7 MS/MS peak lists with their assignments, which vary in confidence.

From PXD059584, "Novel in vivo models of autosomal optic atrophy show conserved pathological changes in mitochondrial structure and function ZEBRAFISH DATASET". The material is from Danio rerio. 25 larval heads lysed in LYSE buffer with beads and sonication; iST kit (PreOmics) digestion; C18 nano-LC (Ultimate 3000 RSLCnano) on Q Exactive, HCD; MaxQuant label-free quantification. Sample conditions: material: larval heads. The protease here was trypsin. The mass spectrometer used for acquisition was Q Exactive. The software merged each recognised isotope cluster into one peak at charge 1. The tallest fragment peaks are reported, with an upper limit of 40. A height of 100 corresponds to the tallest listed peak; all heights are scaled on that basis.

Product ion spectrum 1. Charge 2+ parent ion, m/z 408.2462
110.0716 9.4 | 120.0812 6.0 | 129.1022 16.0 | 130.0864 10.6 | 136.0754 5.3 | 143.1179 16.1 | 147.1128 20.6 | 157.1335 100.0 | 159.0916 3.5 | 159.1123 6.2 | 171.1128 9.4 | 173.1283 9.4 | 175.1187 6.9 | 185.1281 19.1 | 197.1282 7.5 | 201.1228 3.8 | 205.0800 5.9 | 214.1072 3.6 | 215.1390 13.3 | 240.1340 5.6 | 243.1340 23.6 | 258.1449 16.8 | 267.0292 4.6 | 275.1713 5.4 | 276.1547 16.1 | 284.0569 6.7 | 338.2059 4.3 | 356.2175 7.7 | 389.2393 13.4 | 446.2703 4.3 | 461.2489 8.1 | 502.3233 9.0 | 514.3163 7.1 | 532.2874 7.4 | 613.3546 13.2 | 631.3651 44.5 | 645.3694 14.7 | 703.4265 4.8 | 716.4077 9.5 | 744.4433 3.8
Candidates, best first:
1. AIELLEK 98%
Formula: C37H66N8O12
Error: -2.7 ppm
Share of listed intensity explained: 66%
Ions assigned:
110.0716 9.4 [n/a] | 120.0812 6.0 [n/a] | 129.1022 16.0 [y1-H2O] | 130.0864 10.6 [y1-NH3] | 136.0754 5.3 [n/a] | 143.1179 16.1 [n/a] | 147.1128 20.6 [y1] | 157.1335 100.0 [a2] | 159.0916 3.5 [n/a] | 159.1123 6.2 [n/a] | 171.1128 9.4 [n/a] | 173.1283 9.4 [n/a] | 175.1187 6.9 [n/a] | 185.1281 19.1 [b2] | 197.1282 7.5 [n/a] | 201.1228 3.8 [n/a] | 205.0800 5.9 [n/a] | 214.1072 3.6 [n/a] | 215.1390 13.3 [internal-IE-CO] | 240.1340 5.6 [n/a] | 243.1340 23.6 [internal-IE] | 258.1449 16.8 [y2-H2O] | 267.0292 4.6 [n/a] | 275.1713 5.4 [n/a] | 276.1547 16.1 [y2] | 284.0569 6.7 [n/a] | 338.2059 4.3 [internal-IEL-H2O] | 356.2175 7.7 [internal-IEL] | 389.2393 13.4 [y3] | 446.2703 4.3 [n/a] | 461.2489 8.1 [n/a] | 502.3233 9.0 [y4] | 514.3163 7.1 [n/a] | 532.2874 7.4 [n/a] | 613.3546 13.2 [y5-H2O] | 631.3651 44.5 [y5] | 645.3694 14.7 [n/a] | 703.4265 4.8 [n/a] | 716.4077 9.5 [n/a] | 744.4433 3.8 [y6]

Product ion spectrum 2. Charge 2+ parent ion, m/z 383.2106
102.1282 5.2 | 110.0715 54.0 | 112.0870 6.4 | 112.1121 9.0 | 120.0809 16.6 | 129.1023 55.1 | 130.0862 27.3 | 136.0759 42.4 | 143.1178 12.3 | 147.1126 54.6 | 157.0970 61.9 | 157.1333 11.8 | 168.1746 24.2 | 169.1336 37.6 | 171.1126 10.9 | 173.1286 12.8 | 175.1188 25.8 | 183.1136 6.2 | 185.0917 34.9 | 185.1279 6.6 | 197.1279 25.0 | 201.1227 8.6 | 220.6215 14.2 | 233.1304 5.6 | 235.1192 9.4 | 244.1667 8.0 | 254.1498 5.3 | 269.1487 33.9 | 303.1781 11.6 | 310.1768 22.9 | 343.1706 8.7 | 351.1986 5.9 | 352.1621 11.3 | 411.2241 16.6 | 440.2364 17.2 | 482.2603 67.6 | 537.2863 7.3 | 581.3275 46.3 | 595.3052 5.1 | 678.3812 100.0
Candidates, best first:
1. SPVATYK 95%
Formula: C35H56N8O11
Error: -0.3 ppm
Share of listed intensity explained: 65%
Ions assigned:
102.1282 5.2 [n/a] | 110.0715 54.0 [n/a] | 112.0870 6.4 [n/a] | 112.1121 9.0 [n/a] | 120.0809 16.6 [n/a] | 129.1023 55.1 [y1-H2O] | 130.0862 27.3 [y1-NH3] | 136.0759 42.4 [imm. Y] | 143.1178 12.3 [internal-VA-CO] | 147.1126 54.6 [y1] | 157.0970 61.9 [a2] | 157.1333 11.8 [n/a] | 168.1746 24.2 [n/a] | 169.1336 37.6 [internal-PV-CO] | 171.1126 10.9 [internal-VA] | 173.1286 12.8 [n/a] | 175.1188 25.8 [n/a] | 183.1136 6.2 [n/a] | 185.0917 34.9 [b2] | 185.1279 6.6 [n/a] | 197.1279 25.0 [internal-PV] | 201.1227 8.6 [n/a] | 220.6215 14.2 [n/a] | 233.1304 5.6 [n/a] | 235.1192 9.4 [n/a] | 244.1667 8.0 [n/a] | 254.1498 5.3 [n/a] | 269.1487 33.9 [n/a] | 303.1781 11.6 [n/a] | 310.1768 22.9 [y2] | 343.1706 8.7 [n/a] | 351.1986 5.9 [n/a] | 352.1621 11.3 [n/a] | 411.2241 16.6 [y3] | 440.2364 17.2 [n/a] | 482.2603 67.6 [y4] | 537.2863 7.3 [n/a] | 581.3275 46.3 [y5] | 595.3052 5.1 [n/a] | 678.3812 100.0 [y6]

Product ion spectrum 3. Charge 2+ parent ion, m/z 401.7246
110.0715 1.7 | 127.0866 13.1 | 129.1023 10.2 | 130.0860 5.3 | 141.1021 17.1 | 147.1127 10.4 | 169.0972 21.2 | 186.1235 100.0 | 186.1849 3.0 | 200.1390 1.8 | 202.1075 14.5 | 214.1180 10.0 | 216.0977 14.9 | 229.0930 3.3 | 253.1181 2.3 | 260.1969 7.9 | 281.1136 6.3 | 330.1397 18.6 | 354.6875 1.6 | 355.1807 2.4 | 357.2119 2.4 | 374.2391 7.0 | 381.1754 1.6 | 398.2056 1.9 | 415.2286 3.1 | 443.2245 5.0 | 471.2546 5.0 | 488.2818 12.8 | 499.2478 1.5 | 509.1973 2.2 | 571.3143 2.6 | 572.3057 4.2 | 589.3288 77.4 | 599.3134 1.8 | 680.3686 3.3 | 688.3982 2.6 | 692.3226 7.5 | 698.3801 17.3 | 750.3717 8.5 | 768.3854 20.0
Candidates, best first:
1. NVTNNLK 98%
Formula: C33H59N11O12
Error: +0.2 ppm
Share of listed intensity explained: 66%
Ions assigned:
110.0715 1.7 [n/a] | 127.0866 13.1 [n/a] | 129.1023 10.2 [y1-H2O] | 130.0860 5.3 [y1-NH3] | 141.1021 17.1 [n/a] | 147.1127 10.4 [y1] | 169.0972 21.2 [n/a] | 186.1235 100.0 [a2] | 186.1849 3.0 [n/a] | 200.1390 1.8 [n/a] | 202.1075 14.5 [n/a] | 214.1180 10.0 [b2] | 216.0977 14.9 [internal-TN] | 229.0930 3.3 [internal-NN] | 253.1181 2.3 [n/a] | 260.1969 7.9 [y2] | 281.1136 6.3 [n/a] | 330.1397 18.6 [internal-TNN] | 354.6875 1.6 [n/a] | 355.1807 2.4 [n/a] | 357.2119 2.4 [y3-NH3] | 374.2391 7.0 [y3] | 381.1754 1.6 [n/a] | 398.2056 1.9 [n/a] | 415.2286 3.1 [n/a] | 443.2245 5.0 [internal-TNNL] | 471.2546 5.0 [y4-NH3] | 488.2818 12.8 [y4] | 499.2478 1.5 [n/a] | 509.1973 2.2 [n/a] | 571.3143 2.6 [y5-H2O] | 572.3057 4.2 [y5-NH3] | 589.3288 77.4 [y5] | 599.3134 1.8 [n/a] | 680.3686 3.3 [n/a] | 688.3982 2.6 [y6] | 692.3226 7.5 [n/a] | 698.3801 17.3 [n/a] | 750.3717 8.5 [n/a] | 768.3854 20.0 [n/a]

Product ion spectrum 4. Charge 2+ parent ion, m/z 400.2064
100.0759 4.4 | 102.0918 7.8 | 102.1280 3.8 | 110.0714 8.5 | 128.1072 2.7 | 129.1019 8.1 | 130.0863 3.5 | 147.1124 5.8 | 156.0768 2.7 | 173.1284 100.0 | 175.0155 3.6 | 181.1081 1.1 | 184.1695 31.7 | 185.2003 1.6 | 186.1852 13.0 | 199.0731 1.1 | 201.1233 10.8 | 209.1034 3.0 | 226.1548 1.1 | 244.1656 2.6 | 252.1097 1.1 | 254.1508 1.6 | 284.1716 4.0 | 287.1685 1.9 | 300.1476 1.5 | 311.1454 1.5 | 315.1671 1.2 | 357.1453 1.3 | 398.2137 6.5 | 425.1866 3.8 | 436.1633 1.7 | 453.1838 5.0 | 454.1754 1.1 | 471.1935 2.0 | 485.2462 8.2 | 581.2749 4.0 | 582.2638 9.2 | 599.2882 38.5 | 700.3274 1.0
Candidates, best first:
1. SINSGGHK 80%
Ions assigned:
100.0759 4.4 [n/a] | 102.0918 7.8 [n/a] | 102.1280 3.8 [n/a] | 110.0714 8.5 [imm. H] | 128.1072 2.7 [n/a] | 129.1019 8.1 [y1-H2O] | 130.0863 3.5 [y1-NH3] | 147.1124 5.8 [y1] | 156.0768 2.7 [n/a] | 173.1284 100.0 [a2] | 175.0155 3.6 [n/a] | 181.1081 1.1 [n/a] | 184.1695 31.7 [n/a] | 185.2003 1.6 [n/a] | 186.1852 13.0 [n/a] | 199.0731 1.1 [n/a] | 201.1233 10.8 [b2] | 209.1034 3.0 [n/a] | 226.1548 1.1 [n/a] | 244.1656 2.6 [n/a] | 252.1097 1.1 [internal-GGH] | 254.1508 1.6 [n/a] | 284.1716 4.0 [y2] | 287.1685 1.9 [a3] | 300.1476 1.5 [y6^2] | 311.1454 1.5 [n/a] | 315.1671 1.2 [b3] | 357.1453 1.3 [n/a] | 398.2137 6.5 [y4] | 425.1866 3.8 [n/a] | 436.1633 1.7 [n/a] | 453.1838 5.0 [n/a] | 454.1754 1.1 [n/a] | 471.1935 2.0 [n/a] | 485.2462 8.2 [y5] | 581.2749 4.0 [y6-H2O] | 582.2638 9.2 [y6-NH3] | 599.2882 38.5 [y6] | 700.3274 1.0 [n/a]

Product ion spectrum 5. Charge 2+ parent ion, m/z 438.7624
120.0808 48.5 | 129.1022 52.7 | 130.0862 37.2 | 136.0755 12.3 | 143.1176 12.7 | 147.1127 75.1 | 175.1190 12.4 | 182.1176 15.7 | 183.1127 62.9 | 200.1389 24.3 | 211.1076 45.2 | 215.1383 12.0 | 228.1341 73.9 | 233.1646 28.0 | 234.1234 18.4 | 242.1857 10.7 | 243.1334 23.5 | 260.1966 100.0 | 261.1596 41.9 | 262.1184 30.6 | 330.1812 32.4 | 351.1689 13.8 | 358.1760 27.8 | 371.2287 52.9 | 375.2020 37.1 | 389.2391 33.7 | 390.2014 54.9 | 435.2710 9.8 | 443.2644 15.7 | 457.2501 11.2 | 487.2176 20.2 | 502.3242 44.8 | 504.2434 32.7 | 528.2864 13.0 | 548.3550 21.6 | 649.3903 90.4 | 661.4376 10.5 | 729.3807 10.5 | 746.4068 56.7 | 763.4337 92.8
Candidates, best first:
1. LNFLEIK 98%
Formula: C42H69N9O11
Error: -1.6 ppm
Share of listed intensity explained: 81%
Ions assigned:
120.0808 48.5 [imm. F] | 129.1022 52.7 [y1-H2O] | 130.0862 37.2 [y1-NH3] | 136.0755 12.3 [n/a] | 143.1176 12.7 [n/a] | 147.1127 75.1 [y1] | 175.1190 12.4 [n/a] | 182.1176 15.7 [n/a] | 183.1127 62.9 [n/a] | 200.1389 24.3 [a2] | 211.1076 45.2 [b2-NH3] | 215.1383 12.0 [internal-LE-CO] | 228.1341 73.9 [b2] | 233.1646 28.0 [internal-FL-CO] | 234.1234 18.4 [internal-NF-CO] | 242.1857 10.7 [y2-H2O] | 243.1334 23.5 [internal-LE] | 260.1966 100.0 [y2] | 261.1596 41.9 [internal-FL] | 262.1184 30.6 [internal-NF] | 330.1812 32.4 [n/a] | 351.1689 13.8 [n/a] | 358.1760 27.8 [b3-NH3] | 371.2287 52.9 [y3-H2O] | 375.2020 37.1 [b3] | 389.2391 33.7 [y3] | 390.2014 54.9 [internal-FLE] | 435.2710 9.8 [n/a] | 443.2644 15.7 [n/a] | 457.2501 11.2 [n/a] | 487.2176 20.2 [n/a] | 502.3242 44.8 [y4] | 504.2434 32.7 [internal-NFLE] | 528.2864 13.0 [n/a] | 548.3550 21.6 [n/a] | 649.3903 90.4 [y5] | 661.4376 10.5 [n/a] | 729.3807 10.5 [n/a] | 746.4068 56.7 [y6-NH3] | 763.4337 92.8 [y6]

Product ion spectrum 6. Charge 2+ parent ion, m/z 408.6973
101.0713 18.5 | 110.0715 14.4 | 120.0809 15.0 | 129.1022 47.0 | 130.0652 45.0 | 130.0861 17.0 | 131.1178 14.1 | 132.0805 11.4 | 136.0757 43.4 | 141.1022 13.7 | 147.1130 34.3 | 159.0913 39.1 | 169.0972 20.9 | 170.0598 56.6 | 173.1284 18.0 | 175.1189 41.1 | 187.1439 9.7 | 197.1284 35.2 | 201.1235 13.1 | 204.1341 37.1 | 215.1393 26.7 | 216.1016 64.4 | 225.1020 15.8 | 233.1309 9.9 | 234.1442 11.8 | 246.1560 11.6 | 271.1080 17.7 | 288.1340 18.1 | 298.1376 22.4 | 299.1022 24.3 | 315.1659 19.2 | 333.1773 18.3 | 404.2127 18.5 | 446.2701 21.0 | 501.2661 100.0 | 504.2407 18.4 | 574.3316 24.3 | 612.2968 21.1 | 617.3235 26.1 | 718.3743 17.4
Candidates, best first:
1. WEPAEGK 95%
Formula: C37H53N9O12
Error: -1.6 ppm
Share of listed intensity explained: 37%
Ions assigned:
101.0713 18.5 [n/a] | 110.0715 14.4 [n/a] | 120.0809 15.0 [n/a] | 129.1022 47.0 [y1-H2O] | 130.0652 45.0 [n/a] | 130.0861 17.0 [y1-NH3] | 131.1178 14.1 [n/a] | 132.0805 11.4 [n/a] | 136.0757 43.4 [n/a] | 141.1022 13.7 [n/a] | 147.1130 34.3 [y1] | 159.0913 39.1 [imm. W] | 169.0972 20.9 [n/a] | 170.0598 56.6 [n/a] | 173.1284 18.0 [n/a] | 175.1189 41.1 [n/a] | 187.1439 9.7 [n/a] | 197.1284 35.2 [n/a] | 201.1235 13.1 [n/a] | 204.1341 37.1 [y2] | 215.1393 26.7 [n/a] | 216.1016 64.4 [n/a] | 225.1020 15.8 [n/a] | 233.1309 9.9 [n/a] | 234.1442 11.8 [n/a] | 246.1560 11.6 [n/a] | 271.1080 17.7 [n/a] | 288.1340 18.1 [a2] | 298.1376 22.4 [internal-EPA] | 299.1022 24.3 [n/a] | 315.1659 19.2 [y3-H2O] | 333.1773 18.3 [y3] | 404.2127 18.5 [y4] | 446.2701 21.0 [n/a] | 501.2661 100.0 [y5] | 504.2407 18.4 [n/a] | 574.3316 24.3 [n/a] | 612.2968 21.1 [y6-H2O] | 617.3235 26.1 [n/a] | 718.3743 17.4 [n/a]

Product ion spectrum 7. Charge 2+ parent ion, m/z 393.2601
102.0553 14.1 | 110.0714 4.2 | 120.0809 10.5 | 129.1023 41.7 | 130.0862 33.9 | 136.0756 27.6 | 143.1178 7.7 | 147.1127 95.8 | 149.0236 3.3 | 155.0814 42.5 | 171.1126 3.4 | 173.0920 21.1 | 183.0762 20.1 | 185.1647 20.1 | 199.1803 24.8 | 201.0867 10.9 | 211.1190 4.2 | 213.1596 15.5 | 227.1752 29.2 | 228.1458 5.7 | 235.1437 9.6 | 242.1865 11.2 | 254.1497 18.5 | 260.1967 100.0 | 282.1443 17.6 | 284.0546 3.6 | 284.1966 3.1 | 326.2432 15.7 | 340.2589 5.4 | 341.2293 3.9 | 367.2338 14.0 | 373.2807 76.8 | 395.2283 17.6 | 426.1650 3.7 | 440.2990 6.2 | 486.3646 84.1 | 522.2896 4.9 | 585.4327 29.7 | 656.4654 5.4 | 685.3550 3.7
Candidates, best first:
1. EAVLLLK 95%
Formula: C37H68N8O10
Error: -0.2 ppm
Share of listed intensity explained: 81%
Ions assigned:
102.0553 14.1 [a1] | 110.0714 4.2 [n/a] | 120.0809 10.5 [n/a] | 129.1023 41.7 [y1-H2O] | 130.0862 33.9 [y1-NH3] | 136.0756 27.6 [n/a] | 143.1178 7.7 [internal-AV-CO] | 147.1127 95.8 [y1] | 149.0236 3.3 [n/a] | 155.0814 42.5 [n/a] | 171.1126 3.4 [internal-AV] | 173.0920 21.1 [a2] | 183.0762 20.1 [b2-H2O] | 185.1647 20.1 [internal-VL-CO] | 199.1803 24.8 [internal-LL-CO] | 201.0867 10.9 [b2] | 211.1190 4.2 [n/a] | 213.1596 15.5 [internal-VL] | 227.1752 29.2 [internal-LL] | 228.1458 5.7 [n/a] | 235.1437 9.6 [n/a] | 242.1865 11.2 [y2-H2O] | 254.1497 18.5 [n/a] | 260.1967 100.0 [y2] | 282.1443 17.6 [b3-H2O] | 284.0546 3.6 [n/a] | 284.1966 3.1 [internal-AVL] | 326.2432 15.7 [internal-VLL] | 340.2589 5.4 [internal-LLL] | 341.2293 3.9 [n/a] | 367.2338 14.0 [n/a] | 373.2807 76.8 [y3] | 395.2283 17.6 [b4-H2O] | 426.1650 3.7 [n/a] | 440.2990 6.2 [n/a] | 486.3646 84.1 [y4] | 522.2896 4.9 [n/a] | 585.4327 29.7 [y5] | 656.4654 5.4 [y6] | 685.3550 3.7 [n/a]